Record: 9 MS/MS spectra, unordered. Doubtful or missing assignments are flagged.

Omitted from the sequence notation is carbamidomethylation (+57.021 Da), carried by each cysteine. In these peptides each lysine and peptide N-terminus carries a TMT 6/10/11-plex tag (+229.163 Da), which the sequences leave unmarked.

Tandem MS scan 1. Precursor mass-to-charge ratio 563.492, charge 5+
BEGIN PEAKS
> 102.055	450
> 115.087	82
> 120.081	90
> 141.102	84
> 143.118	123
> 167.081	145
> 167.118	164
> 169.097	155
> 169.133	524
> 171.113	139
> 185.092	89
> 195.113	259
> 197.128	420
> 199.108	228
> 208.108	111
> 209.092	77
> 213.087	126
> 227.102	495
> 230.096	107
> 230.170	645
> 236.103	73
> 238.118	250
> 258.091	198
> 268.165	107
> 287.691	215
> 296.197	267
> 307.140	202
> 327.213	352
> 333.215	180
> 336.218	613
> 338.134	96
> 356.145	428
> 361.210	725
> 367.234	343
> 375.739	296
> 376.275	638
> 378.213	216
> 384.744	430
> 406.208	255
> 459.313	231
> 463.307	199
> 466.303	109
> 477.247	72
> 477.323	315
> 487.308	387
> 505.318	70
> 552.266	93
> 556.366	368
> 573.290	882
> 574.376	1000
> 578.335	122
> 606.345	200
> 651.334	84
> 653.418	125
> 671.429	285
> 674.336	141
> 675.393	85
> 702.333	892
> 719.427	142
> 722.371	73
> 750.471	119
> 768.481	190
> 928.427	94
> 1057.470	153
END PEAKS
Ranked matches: unidentified

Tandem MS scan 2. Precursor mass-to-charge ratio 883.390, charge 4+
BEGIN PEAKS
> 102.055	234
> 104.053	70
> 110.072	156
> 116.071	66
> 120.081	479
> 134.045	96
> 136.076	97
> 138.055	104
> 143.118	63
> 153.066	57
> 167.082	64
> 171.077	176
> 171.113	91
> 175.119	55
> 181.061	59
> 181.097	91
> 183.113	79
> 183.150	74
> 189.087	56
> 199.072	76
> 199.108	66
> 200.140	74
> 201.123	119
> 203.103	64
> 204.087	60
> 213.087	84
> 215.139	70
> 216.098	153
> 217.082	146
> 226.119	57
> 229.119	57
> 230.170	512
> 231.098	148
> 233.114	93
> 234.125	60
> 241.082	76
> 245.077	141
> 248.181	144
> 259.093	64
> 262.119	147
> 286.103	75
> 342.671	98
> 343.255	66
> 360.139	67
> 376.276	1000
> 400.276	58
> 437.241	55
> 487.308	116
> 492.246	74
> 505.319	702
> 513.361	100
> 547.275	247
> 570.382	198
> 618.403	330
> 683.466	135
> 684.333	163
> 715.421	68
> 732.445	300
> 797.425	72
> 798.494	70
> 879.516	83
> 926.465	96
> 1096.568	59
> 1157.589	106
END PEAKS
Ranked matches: no reliable match

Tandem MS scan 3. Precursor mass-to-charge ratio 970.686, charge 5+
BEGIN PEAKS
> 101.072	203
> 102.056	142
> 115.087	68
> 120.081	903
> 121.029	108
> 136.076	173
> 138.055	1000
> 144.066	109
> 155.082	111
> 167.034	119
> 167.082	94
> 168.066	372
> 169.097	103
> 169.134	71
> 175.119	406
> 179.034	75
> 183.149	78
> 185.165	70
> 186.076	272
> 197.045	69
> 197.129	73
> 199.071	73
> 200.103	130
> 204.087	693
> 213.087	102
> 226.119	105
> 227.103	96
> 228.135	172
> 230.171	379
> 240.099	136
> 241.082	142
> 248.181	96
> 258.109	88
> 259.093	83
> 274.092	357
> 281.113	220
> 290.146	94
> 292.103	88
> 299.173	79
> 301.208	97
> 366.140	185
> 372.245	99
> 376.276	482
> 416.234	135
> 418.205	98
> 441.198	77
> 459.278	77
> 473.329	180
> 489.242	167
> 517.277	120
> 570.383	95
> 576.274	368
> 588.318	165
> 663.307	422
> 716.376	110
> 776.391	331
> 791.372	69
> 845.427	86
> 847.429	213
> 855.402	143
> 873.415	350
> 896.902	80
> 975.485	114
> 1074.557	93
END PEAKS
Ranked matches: unidentified

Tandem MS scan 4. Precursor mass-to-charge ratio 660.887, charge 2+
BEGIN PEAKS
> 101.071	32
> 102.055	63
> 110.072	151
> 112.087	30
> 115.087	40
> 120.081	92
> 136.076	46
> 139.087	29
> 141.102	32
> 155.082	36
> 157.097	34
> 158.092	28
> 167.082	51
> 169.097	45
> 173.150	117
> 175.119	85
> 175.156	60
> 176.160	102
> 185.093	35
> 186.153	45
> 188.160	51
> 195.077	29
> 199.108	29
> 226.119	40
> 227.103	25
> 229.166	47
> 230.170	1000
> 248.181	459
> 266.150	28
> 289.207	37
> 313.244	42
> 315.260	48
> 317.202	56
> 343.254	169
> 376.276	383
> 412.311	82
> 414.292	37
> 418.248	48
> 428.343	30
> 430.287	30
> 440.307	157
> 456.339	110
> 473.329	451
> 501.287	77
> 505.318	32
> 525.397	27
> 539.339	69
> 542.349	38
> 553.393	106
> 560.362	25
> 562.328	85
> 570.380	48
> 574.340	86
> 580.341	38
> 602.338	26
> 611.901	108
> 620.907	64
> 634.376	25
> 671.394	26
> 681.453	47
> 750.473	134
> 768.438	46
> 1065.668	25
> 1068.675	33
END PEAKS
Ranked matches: no confident match

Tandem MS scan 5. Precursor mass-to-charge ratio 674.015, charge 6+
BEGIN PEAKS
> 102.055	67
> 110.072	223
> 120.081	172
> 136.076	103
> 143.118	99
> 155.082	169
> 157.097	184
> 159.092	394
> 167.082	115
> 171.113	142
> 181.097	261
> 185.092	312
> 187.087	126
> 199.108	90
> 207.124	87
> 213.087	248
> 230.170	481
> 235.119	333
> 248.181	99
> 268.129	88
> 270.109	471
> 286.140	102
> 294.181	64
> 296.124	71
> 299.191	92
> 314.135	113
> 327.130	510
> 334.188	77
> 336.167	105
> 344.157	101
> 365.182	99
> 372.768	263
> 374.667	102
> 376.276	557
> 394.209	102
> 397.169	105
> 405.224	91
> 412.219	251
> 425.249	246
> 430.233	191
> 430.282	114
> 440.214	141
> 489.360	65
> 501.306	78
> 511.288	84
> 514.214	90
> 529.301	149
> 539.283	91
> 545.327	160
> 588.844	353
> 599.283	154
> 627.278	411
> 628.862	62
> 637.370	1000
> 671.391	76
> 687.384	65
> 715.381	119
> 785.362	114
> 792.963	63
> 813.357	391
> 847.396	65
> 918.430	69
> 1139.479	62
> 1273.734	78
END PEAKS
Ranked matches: no reliable match

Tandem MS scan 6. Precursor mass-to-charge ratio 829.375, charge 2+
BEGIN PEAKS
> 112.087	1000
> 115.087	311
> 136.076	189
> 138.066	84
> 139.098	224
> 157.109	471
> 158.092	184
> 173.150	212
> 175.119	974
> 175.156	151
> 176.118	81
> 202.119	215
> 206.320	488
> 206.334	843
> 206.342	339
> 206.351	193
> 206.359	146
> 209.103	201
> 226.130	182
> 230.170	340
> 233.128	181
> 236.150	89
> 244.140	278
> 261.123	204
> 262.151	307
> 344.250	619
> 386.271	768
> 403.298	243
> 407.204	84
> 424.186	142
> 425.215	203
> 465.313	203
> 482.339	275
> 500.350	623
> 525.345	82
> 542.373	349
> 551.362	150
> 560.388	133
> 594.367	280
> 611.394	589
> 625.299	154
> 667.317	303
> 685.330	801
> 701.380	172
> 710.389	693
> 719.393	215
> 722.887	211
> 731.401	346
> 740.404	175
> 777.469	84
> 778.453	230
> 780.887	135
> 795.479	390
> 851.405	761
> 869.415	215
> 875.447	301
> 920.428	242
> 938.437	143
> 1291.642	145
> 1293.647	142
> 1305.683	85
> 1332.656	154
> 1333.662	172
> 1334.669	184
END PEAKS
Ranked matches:
  RRS[Phospho]PS[Phospho]PYYSR: near certain
Modified residues: phosphorylation on S3 and phosphorylation on S5; Share of listed intensity explained: 43%
Interpreted peaks:
BEGIN PEAKS
> 112.087	1000 [immonium R-NH3]
> 115.087	311 [n/a]
> 136.076	189 [immonium Y]
> 138.066	84 [n/a]
> 139.098	224 [n/a]
> 157.109	471 [y1-H2O+]
> 158.092	184 [y1-NH3+]
> 173.150	212 [n/a]
> 175.119	974 [y1+]
> 175.156	151 [n/a]
> 176.118	81 [n/a]
> 202.119	215 [n/a]
> 206.320	488 [n/a]
> 206.334	843 [n/a]
> 206.342	339 [n/a]
> 206.351	193 [n/a]
> 206.359	146 [n/a]
> 209.103	201 [n/a]
> 226.130	182 [n/a]
> 230.170	340 [whole tag]
> 233.128	181 [n/a]
> 236.150	89 [n/a]
> 244.140	278 [y2-H2O+]
> 261.123	204 [n/a]
> 262.151	307 [y2+]
> 344.250	619 [n/a]
> 386.271	768 [b1+]
> 403.298	243 [n/a]
> 407.204	84 [y3-H2O+]
> 424.186	142 [PYY internal]
> 425.215	203 [y3+]
> 465.313	203 [n/a]
> 482.339	275 [n/a]
> 500.350	623 [n/a]
> 525.345	82 [b2-NH3+]
> 542.373	349 [b2+]
> 551.362	150 [n/a]
> 560.388	133 [n/a]
> 594.367	280 [n/a]
> 611.394	589 [b3-H3PO4+]
> 625.299	154 [n/a]
> 667.317	303 [y5-H2O+]
> 685.330	801 [y5+]
> 701.380	172 [n/a]
> 710.389	693 [n/a]
> 719.393	215 [n/a]
> 722.887	211 [n/a]
> 731.401	346 [n/a]
> 740.404	175 [n/a]
> 777.469	84 [n/a]
> 778.453	230 [n/a]
> 780.887	135 [n/a]
> 795.479	390 [n/a]
> 851.405	761 [y7-H3PO4+]
> 869.415	215 [n/a]
> 875.447	301 [b5-H3PO4+]
> 920.428	242 [n/a]
> 938.437	143 [n/a]
> 1291.642	145 [n/a]
> 1293.647	142 [n/a]
> 1305.683	85 [n/a]
> 1332.656	154 [n/a]
> 1333.662	172 [n/a]
> 1334.669	184 [n/a]
END PEAKS

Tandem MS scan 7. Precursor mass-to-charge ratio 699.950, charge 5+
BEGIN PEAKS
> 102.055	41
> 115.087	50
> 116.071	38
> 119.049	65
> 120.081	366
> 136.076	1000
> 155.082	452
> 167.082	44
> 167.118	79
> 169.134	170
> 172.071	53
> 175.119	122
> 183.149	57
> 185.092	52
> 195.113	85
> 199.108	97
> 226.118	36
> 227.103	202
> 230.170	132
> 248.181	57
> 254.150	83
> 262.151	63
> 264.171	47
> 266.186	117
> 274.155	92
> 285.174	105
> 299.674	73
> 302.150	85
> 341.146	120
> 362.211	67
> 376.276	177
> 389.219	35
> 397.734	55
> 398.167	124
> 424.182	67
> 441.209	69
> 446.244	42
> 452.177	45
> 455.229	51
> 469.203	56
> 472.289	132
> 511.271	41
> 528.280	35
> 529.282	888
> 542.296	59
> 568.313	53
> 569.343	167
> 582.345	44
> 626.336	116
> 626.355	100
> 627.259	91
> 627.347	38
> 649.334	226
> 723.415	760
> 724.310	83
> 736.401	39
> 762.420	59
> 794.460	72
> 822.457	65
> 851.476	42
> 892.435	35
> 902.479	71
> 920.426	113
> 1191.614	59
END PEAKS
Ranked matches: none found

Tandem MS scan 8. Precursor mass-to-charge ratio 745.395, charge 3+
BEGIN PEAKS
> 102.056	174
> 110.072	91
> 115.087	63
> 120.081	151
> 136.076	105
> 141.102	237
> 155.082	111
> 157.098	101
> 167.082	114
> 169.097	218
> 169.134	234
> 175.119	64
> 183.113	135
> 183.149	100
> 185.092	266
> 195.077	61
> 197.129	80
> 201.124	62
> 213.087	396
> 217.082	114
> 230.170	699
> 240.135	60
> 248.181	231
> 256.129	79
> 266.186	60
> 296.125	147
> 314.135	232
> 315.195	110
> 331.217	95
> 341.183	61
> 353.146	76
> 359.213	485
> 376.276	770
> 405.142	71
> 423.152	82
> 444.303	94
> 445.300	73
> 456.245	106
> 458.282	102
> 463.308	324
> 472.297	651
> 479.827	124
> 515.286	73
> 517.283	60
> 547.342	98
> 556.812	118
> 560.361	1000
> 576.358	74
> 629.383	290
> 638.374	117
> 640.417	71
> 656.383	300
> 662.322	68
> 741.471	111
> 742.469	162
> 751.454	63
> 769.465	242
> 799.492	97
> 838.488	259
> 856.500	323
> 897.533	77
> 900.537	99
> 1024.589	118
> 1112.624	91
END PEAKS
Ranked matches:
  ELPSLSPAPDTGLS[Phospho]PSK: near certain
Modified residues: phosphorylation on S14; Share of listed intensity explained: 78%
Interpreted peaks:
BEGIN PEAKS
> 102.056	174 [immonium E]
> 110.072	91 [n/a]
> 115.087	63 [n/a]
> 120.081	151 [n/a]
> 136.076	105 [n/a]
> 141.102	237 [PA-CO internal]
> 155.082	111 [n/a]
> 157.098	101 [PS-CO internal]
> 167.082	114 [PS-H2O internal]
> 169.097	218 [PA internal]
> 169.134	234 [n/a]
> 175.119	64 [n/a]
> 183.113	135 [SL-H2O internal]
> 183.149	100 [n/a]
> 185.092	266 [PS internal]
> 195.077	61 [n/a]
> 197.129	80 [n/a]
> 201.124	62 [SL internal]
> 213.087	396 [PD internal]
> 217.082	114 [DT internal]
> 230.170	699 [whole tag]
> 240.135	60 [n/a]
> 248.181	231 [n/a]
> 256.129	79 [SPA internal]
> 266.186	60 [n/a]
> 296.125	147 [PDT-H2O internal]
> 314.135	232 [PDT internal]
> 315.195	110 [y4-H3PO4++]
> 331.217	95 [a1+]
> 341.183	61 [n/a]
> 353.146	76 [n/a]
> 359.213	485 [b1+]
> 376.276	770 [y1+]
> 405.142	71 [n/a]
> 423.152	82 [n/a]
> 444.303	94 [a2+]
> 445.300	73 [y2-H2O+]
> 456.245	106 [n/a]
> 458.282	102 [n/a]
> 463.308	324 [y2+]
> 472.297	651 [b2+]
> 479.827	124 [n/a]
> 515.286	73 [n/a]
> 517.283	60 [n/a]
> 547.342	98 [n/a]
> 556.812	118 [y9-H3PO4++]
> 560.361	1000 [y3+]
> 576.358	74 [n/a]
> 629.383	290 [y4-H3PO4+]
> 638.374	117 [b4-H2O+]
> 640.417	71 [n/a]
> 656.383	300 [b4+]
> 662.322	68 [n/a]
> 741.471	111 [a5+]
> 742.469	162 [y5-H3PO4+]
> 751.454	63 [b5-H2O+]
> 769.465	242 [b5+]
> 799.492	97 [y6-H3PO4+]
> 838.488	259 [b6-H2O+]
> 856.500	323 [b6+]
> 897.533	77 [n/a]
> 900.537	99 [y7-H3PO4+]
> 1024.589	118 [b8+]
> 1112.624	91 [y9-H3PO4+]
END PEAKS

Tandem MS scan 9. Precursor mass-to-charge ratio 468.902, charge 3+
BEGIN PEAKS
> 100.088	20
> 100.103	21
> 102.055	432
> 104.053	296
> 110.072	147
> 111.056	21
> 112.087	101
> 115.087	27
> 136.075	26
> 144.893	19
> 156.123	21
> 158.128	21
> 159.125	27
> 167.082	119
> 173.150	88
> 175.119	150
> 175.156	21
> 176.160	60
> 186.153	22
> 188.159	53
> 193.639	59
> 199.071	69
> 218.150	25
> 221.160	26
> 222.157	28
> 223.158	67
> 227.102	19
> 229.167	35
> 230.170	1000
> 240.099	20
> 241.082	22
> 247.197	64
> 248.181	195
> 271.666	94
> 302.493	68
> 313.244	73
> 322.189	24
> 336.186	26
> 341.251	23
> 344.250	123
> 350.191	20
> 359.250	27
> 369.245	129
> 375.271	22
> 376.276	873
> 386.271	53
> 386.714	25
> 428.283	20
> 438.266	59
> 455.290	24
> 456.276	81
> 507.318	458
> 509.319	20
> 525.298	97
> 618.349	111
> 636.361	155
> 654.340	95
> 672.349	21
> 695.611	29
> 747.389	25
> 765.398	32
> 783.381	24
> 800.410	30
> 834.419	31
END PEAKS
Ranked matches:
  RSS[Phospho]EEMK: very likely
  RS[Phospho]SEEMK: long shot
Modified residues: phosphorylation on S3; Share of listed intensity explained: 63%
Interpreted peaks for the leading candidate:
BEGIN PEAKS
> 100.088	20 [n/a]
> 100.103	21 [n/a]
> 102.055	432 [immonium E]
> 104.053	296 [immonium M]
> 110.072	147 [n/a]
> 111.056	21 [n/a]
> 112.087	101 [immonium R-NH3]
> 115.087	27 [n/a]
> 136.075	26 [n/a]
> 144.893	19 [n/a]
> 156.123	21 [n/a]
> 158.128	21 [n/a]
> 159.125	27 [n/a]
> 167.082	119 [n/a]
> 173.150	88 [n/a]
> 175.119	150 [n/a]
> 175.156	21 [n/a]
> 176.160	60 [n/a]
> 186.153	22 [n/a]
> 188.159	53 [n/a]
> 193.639	59 [b1++]
> 199.071	69 [n/a]
> 218.150	25 [n/a]
> 221.160	26 [n/a]
> 222.157	28 [n/a]
> 223.158	67 [n/a]
> 227.102	19 [n/a]
> 229.167	35 [n/a]
> 230.170	1000 [whole tag]
> 240.099	20 [n/a]
> 241.082	22 [n/a]
> 247.197	64 [n/a]
> 248.181	195 [n/a]
> 271.666	94 [b3-H3PO4++]
> 302.493	68 [n/a]
> 313.244	73 [n/a]
> 322.189	24 [n/a]
> 336.186	26 [b4-H3PO4++]
> 341.251	23 [n/a]
> 344.250	123 [n/a]
> 350.191	20 [n/a]
> 359.250	27 [y1-NH3+]
> 369.245	129 [n/a]
> 375.271	22 [n/a]
> 376.276	873 [y1+]
> 386.271	53 [b1+]
> 386.714	25 [n/a]
> 428.283	20 [n/a]
> 438.266	59 [n/a]
> 455.290	24 [b2-H2O+]
> 456.276	81 [b2-NH3+]
> 507.318	458 [y2+]
> 509.319	20 [n/a]
> 525.298	97 [n/a]
> 618.349	111 [y3-H2O+]
> 636.361	155 [y3+]
> 654.340	95 [n/a]
> 672.349	21 [n/a]
> 695.611	29 [n/a]
> 747.389	25 [y4-H2O+]
> 765.398	32 [y4+]
> 783.381	24 [n/a]
> 800.410	30 [b5-H3PO4+]
> 834.419	31 [y5-H3PO4+]
END PEAKS

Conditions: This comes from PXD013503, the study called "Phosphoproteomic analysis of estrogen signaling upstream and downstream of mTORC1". The biological source of the sample is Homo sapiens. Recorded on Q Exactive.